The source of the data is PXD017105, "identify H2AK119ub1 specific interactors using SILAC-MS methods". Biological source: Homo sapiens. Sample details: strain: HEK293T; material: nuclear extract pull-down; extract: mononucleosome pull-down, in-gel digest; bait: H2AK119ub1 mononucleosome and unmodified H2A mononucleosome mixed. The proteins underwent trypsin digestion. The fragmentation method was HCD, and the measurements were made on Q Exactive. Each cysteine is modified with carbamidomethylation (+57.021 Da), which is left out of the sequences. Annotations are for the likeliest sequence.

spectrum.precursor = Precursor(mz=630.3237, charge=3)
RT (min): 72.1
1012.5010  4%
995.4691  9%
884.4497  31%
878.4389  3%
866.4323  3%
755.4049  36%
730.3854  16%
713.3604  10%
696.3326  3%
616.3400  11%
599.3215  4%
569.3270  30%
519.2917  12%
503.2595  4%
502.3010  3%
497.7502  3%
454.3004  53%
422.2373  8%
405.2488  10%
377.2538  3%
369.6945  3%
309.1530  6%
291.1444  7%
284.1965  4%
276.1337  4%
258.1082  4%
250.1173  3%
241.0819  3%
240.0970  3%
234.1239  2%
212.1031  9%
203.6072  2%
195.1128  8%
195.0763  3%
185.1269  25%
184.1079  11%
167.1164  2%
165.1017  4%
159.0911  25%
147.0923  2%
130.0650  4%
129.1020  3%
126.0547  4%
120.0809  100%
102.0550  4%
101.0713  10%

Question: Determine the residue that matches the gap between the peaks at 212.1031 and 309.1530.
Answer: Observed difference: 97.0499. Matching residue: proline (P). Residue mass: 97.0528.

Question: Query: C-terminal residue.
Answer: R = arginine.

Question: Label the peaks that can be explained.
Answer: 101.0713 imm(Q), 102.0550 imm(E), 120.0809 imm(F), 159.0911 imm(W), 167.1164 y1-H2O, 184.1079 a2, 185.1269 y1, 195.0763 b2-NH3, 195.1128 PP internal, 212.1031 b2, 240.0970 QE-H2O internal, 258.1082 QE internal, 276.1337 FQ internal, 284.1965 y2, 291.1444 b3-H2O, 309.1530 b3, 369.6945 y6-NH3++, 405.2488 PPPI internal, 422.2373 PPIN internal, 454.3004 y4, 497.7502 y8-H2O++, 502.3010 PPPPI internal, 503.2595 b5, 519.2917 PPPIN internal, 569.3270 y5, 599.3215 b6-NH3, 616.3400 b6, 713.3604 b7-NH3, 730.3854 b7, 755.4049 y6, 866.4323 y7-H2O, 884.4497 y7, 995.4691 y8-NH3, 1012.5010 y8

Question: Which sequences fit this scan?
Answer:
1) NPPPPINFQEWDGLVR[Label:13C(6)15N(4)], 0.99

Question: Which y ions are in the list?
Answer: y1, y2, y4, y5, y6, y7 and y8.

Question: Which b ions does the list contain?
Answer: b2, b3, b5, b6 and b7.

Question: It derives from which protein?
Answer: Dimethyladenosine transferase (DIMT1, Q9UNQ2), residues 213 to 228.

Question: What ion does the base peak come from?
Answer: m/z 120.0809, ion imm(F), the immonium ion of phenylalanine.